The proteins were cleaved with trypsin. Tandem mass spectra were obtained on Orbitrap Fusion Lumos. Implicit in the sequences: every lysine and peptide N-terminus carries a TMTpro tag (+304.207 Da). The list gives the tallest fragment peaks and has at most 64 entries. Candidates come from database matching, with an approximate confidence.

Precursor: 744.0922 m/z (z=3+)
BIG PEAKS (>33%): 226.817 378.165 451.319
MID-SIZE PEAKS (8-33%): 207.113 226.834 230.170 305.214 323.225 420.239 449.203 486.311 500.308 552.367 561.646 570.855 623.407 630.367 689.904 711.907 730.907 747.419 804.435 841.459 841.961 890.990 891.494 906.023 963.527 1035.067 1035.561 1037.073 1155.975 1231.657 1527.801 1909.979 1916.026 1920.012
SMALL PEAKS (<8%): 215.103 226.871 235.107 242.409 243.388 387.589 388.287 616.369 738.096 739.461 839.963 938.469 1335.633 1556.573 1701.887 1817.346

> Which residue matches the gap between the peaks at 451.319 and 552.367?
The interval measures 101.048 and matches threonine (T), residue mass 101.048.

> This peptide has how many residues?
The peptide has 11 residues.

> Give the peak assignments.
451.319 [y1 +K] | 552.367 [y2 +T] | 623.407 [y3 +A] | 1231.657 [y8] | 906.023 [y10^2 +KF] | 420.239 [b1 +N(+0.98)] | 500.308 [b3^2 +KF] | 630.367 [b5^2 +PY] | 730.907 [b7^2 +SN] | 804.435 [b8^2 +F] | 839.963 [b9^2 +A] | 738.096 [prec-H2O^3] | 305.214 [whole tag]

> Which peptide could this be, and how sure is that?
N(+0.98)KFPYSNFATK (near certain)

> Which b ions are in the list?
b1, b3, b5, b7, b8 and b9.